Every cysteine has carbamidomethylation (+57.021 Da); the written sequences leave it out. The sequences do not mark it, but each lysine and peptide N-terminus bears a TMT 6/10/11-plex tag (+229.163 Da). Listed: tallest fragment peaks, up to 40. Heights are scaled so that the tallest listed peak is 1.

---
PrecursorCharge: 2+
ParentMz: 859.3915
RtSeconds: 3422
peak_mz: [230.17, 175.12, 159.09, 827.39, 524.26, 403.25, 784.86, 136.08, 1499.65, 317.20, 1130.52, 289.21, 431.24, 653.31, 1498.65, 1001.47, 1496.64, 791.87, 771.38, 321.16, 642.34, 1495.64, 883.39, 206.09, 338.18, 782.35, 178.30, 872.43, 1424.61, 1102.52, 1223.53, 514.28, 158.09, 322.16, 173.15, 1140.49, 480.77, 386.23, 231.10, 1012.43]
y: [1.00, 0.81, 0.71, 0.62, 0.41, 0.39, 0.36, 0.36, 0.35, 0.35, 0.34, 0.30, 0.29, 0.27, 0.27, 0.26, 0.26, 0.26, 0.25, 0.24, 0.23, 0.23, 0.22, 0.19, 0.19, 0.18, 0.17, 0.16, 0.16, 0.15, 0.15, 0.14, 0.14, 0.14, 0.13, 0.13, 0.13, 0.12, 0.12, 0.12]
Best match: SNM[+15.9949]QETEEWYR
Match probability: 0.99
Modified residues: oxidation on M3
Theoretical neutral mass: 1716.7616 Da
Explained intensity: 74%
Cleavages seen: 10 of 10
From protein: Glial fibrillary acidic protein (Gfap, P03995)
Protein positions: 245-255
Observed mass: 1716.768 Da
Stretches of unproven order: none
Labelled peaks: y1+ 175.12, y2+ 338.18, y3+ 524.26, y4+ 653.31, y5+ 782.35, y6+ 883.39, y7+ 1012.43, y8+ 1140.49, b1+ 317.20, b2+ 431.24, y1-NH3+ 158.09, y2-NH3+ 321.16, y9-CH4SO+ 1223.53, b3-CH4SO+ 514.28, b4-CH4SO+ 642.34, b5-CH4SO+ 771.38, b6-CH4SO+ 872.43, b7-CH4SO+ 1001.47, b8-CH4SO+ 1130.52, a1+ 289.21, a2+ 403.25, parent-CH4SO++ 827.39, int. ET 231.10, imm Y 136.08, imm W 159.09, intact tag 230.17

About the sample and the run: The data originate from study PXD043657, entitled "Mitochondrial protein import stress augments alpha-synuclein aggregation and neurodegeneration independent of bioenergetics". The origin of the sample is Mus musculus. Conditions of this sample: material: spinal cord, Triton X-100 insoluble fraction; extract: 0.5% Triton X-100 insoluble fraction. The peptides result from digestion with trypsin. For these measurements the instrument was Orbitrap Fusion Lumos.